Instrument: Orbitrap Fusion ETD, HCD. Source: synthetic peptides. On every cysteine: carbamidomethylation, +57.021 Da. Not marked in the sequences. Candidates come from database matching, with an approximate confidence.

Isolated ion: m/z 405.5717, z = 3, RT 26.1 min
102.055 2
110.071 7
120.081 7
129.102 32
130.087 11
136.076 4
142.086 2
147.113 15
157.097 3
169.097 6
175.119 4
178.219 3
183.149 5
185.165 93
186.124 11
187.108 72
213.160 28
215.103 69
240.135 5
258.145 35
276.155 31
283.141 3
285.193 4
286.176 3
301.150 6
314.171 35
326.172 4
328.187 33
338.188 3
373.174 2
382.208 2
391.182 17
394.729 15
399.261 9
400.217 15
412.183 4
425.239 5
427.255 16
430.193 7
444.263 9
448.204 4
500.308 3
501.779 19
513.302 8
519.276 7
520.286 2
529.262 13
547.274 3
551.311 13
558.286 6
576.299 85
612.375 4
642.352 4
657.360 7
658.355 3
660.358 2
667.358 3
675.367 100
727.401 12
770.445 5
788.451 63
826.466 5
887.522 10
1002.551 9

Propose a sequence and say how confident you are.
IVDVIVGKDEK
Confidence: high
Next best: none close

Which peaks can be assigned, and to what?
[(675.367, "y6"), (185.165, "a2"), (576.299, "y5"), (187.108, "int(VD-CO)"), (215.103, "int(VD)"), (788.451, "y7"), (314.171, "int(VDV)"), (258.145, "y2-H2O"), (328.187, "b3"), (129.102, "y1-H2O"), (276.155, "y2"), (213.160, "b2"), (501.779, "y9++"), (391.182, "y3"), (427.255, "b4"), (394.729, "y7++"), (400.217, "int(VGKD)"), (147.113, "y1"), (551.311, "y10++"), (130.087, "y1-NH3"), (186.124, "int(GK)"), (887.522, "y8"), (399.261, "a4"), (1002.551, "y9"), (444.263, "y8++"), (657.360, "y6-H2O"), (519.276, "y4"), (430.193, "int(GKDE)"), (301.150, "int(GKD)"), (558.286, "y5-H2O"), (770.445, "y7-H2O"), (285.193, "int(VGK)"), (658.355, "y6-H2O M+1"), (338.188, "y6++"), (157.097, "int(VG)"), (520.286, "y4 M+1"), (102.055, "Imm-E"), (373.174, "y3-H2O")]

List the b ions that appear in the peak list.
b2, b3 and b4.

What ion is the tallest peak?
The identity of the m/z 675.367 peak is y6: the last 6 residues (VGKDEK), charge 1+.

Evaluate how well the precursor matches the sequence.
Calculated m/z: 405.5712; error: +1.2 ppm.